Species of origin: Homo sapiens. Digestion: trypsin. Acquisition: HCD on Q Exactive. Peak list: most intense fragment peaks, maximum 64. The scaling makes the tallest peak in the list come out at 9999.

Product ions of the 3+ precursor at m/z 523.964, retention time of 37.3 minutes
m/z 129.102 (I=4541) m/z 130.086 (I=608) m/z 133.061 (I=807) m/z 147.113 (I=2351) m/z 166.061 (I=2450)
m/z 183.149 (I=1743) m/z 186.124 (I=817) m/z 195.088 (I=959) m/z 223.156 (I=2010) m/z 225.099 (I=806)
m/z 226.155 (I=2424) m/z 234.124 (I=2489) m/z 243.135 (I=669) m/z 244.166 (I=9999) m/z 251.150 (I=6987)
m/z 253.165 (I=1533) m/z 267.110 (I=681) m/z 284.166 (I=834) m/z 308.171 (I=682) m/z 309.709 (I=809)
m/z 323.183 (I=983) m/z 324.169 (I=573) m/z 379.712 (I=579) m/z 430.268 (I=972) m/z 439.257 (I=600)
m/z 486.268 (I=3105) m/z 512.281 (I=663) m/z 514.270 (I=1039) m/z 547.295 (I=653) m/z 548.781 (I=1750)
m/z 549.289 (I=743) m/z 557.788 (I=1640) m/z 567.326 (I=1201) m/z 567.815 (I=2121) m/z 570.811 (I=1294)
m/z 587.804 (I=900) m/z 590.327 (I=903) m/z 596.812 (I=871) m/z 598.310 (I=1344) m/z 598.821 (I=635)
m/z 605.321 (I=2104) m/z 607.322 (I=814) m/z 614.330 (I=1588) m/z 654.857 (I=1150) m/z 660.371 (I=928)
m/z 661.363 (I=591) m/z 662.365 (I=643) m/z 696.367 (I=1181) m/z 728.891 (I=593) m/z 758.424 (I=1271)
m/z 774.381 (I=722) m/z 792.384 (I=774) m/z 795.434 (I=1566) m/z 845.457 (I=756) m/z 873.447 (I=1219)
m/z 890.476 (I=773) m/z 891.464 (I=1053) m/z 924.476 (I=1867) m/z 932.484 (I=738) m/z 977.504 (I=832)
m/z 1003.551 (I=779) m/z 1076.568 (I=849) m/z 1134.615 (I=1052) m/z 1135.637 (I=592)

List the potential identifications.
LHGKPIEVEHSVPK - 0.99

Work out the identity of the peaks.
129.102 y1-H2O, 130.086 y1-NH3, 147.113 y1, 186.124 int. GK, 195.088 int. HG, 223.156 a2, 225.099 int. HS, 226.155 y2-H2O, 243.135 int. IE, 244.166 y2, 251.150 b2, 267.110 int. EH, 284.166 y5++, 308.171 b3, 323.183 int. HGK, 324.169 int. HSV, 379.712 b7-NH3++, 430.268 y4, 439.257 int. PIEV, 486.268 y13+++, 567.326 y5, 567.815 y10++, 570.811 b10++, 605.321 b11-H2O++, 614.330 b11++, 654.857 b12-H2O++, 660.371 y12++, 696.367 y6, 728.891 y13++, 758.424 b7-NH3, 795.434 y7, 924.476 y8, 1003.551 b9, 1134.615 y10